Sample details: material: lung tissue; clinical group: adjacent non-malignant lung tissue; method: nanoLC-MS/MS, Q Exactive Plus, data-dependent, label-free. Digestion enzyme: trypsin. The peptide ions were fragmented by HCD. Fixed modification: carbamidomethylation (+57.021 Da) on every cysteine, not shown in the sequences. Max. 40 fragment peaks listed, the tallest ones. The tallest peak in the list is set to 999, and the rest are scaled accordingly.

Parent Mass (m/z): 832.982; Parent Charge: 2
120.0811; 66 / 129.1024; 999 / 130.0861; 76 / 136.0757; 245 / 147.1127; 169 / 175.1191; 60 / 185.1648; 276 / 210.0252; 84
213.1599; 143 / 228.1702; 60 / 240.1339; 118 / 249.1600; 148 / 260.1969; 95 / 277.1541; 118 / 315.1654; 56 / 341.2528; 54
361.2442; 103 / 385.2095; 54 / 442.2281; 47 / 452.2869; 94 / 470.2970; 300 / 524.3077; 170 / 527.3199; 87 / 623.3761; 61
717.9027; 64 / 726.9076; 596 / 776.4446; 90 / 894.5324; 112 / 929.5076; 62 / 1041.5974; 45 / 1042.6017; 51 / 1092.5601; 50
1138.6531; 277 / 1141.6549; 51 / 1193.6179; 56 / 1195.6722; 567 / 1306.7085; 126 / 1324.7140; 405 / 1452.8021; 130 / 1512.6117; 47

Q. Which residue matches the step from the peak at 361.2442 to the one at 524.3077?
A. The spacing comes out at 163.0635. That corresponds to tyrosine (Y), residue mass 163.0633.

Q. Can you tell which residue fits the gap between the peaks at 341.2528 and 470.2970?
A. Measured gap 129.0442 versus residue mass 129.0426: a match to glutamate (E).

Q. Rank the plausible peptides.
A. {"LVKEGPFGTLVYTIK": "99%"}

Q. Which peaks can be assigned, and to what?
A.
129.1024	y1-18
726.9076	y13^2+
1195.6722	y11
1324.7140	y12
470.2970	b4
1138.6531	y10
185.1648	a2
136.0757	immonium Y
524.3077	y4
147.1127	y1
213.1599	b2
1452.8021	y13
1306.7085	y12-18
894.5324	y8
361.2442	y3
260.1969	y2
452.2869	b4-18
776.4446	y14^2+
527.3199	b5
130.0861	y1-17
120.0811	immonium F
717.9027	y13-18^2+
929.5076	b9
623.3761	y5
228.1702	internal VK
315.1654	internal KEG
341.2528	b3
1141.6549	b11
1042.6017	b10
1041.5974	y9

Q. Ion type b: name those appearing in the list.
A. b2, b3, b4, b5, b9, b10 and b11.